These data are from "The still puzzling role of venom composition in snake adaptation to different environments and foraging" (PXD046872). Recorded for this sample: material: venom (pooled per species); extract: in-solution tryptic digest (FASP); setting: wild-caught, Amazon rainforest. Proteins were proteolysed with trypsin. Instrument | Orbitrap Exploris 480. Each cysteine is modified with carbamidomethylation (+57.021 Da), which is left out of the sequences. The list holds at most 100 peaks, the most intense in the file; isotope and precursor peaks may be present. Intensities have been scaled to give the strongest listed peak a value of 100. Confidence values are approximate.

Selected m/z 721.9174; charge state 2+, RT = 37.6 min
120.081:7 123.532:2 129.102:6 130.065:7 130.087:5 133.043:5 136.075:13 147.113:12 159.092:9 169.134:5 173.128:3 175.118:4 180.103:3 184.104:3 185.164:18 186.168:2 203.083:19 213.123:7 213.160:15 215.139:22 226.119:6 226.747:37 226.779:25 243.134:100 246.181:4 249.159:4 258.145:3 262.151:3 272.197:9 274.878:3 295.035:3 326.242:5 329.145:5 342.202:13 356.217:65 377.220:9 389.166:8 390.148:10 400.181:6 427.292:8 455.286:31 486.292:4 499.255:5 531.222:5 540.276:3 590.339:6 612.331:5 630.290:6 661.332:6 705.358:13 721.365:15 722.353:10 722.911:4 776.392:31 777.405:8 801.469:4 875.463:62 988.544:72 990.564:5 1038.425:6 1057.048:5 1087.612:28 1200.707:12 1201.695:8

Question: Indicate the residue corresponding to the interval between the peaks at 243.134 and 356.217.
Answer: The spacing of 113.083 matches leucine or isoleucine (L/I), whose residue mass is 113.084.

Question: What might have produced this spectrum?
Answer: IELVIVADNVMVK
Assignment confidence: 0.99

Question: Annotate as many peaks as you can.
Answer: 243.134 b2, 988.544 y9, 356.217 b3, 875.463 y8, 455.286 b4, 776.392 y7, 1087.612 y10, 215.139 a2, 185.164 int LV-CO, 213.160 int LV, 342.202 int ELV, 705.358 y6, 147.113 y1, 1200.707 y11, 377.220 y3, 427.292 a4, 400.181 int VADN, 129.102 y1-H2O, 590.339 y5, 326.242 int LVI, 329.145 int DNV, 130.087 y1-NH3, 246.181 y2, 186.168 int LV-CO 13C